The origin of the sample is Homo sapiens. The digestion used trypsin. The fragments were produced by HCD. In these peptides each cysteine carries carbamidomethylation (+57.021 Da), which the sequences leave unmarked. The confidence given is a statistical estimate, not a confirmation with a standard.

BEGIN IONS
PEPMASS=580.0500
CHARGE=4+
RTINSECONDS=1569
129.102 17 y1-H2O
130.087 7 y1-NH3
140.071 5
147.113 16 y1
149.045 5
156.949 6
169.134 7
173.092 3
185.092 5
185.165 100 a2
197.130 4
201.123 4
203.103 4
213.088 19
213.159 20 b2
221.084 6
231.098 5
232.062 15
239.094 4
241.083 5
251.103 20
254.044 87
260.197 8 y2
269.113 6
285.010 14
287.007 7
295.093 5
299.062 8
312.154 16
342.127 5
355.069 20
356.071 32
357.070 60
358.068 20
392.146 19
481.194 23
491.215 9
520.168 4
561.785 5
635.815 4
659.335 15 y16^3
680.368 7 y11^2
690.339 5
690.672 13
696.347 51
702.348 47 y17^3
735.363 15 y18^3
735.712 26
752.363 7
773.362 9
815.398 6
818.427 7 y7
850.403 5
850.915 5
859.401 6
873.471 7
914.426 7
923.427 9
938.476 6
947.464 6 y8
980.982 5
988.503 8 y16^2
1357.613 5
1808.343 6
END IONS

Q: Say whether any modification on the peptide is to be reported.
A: None to report.

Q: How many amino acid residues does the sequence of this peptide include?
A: Residue count: 19.

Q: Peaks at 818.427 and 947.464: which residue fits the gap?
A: The residue mass of glutamate (E) is 129.043, which matches the gap of 129.037.

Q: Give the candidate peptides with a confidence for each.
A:
  LVETEEEKRKQEEETAQLK	99%

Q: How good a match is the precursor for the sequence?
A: The expected m/z is 580.0525, making the error -4.3 ppm.